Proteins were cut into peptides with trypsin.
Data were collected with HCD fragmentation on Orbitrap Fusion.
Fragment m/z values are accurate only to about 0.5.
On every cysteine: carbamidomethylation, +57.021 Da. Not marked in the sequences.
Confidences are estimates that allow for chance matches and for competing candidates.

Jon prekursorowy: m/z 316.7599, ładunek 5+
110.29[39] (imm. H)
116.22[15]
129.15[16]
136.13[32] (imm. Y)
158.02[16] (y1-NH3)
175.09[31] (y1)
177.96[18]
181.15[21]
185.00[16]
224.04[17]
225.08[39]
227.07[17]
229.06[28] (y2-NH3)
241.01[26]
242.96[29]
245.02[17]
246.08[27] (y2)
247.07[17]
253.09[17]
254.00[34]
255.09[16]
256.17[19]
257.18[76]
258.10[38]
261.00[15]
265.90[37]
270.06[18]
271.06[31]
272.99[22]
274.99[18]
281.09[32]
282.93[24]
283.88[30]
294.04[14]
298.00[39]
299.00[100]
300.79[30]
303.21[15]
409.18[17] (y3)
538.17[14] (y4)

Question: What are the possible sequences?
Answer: TRQPDHAHVEYAR
Probability correct: 95%

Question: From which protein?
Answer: Phospho-2-dehydro-3-deoxyheptonate aldolase (KEC54_11455, A0AAX3WPV1), residues 270 to 282; number of other genes with the same peptide: 2.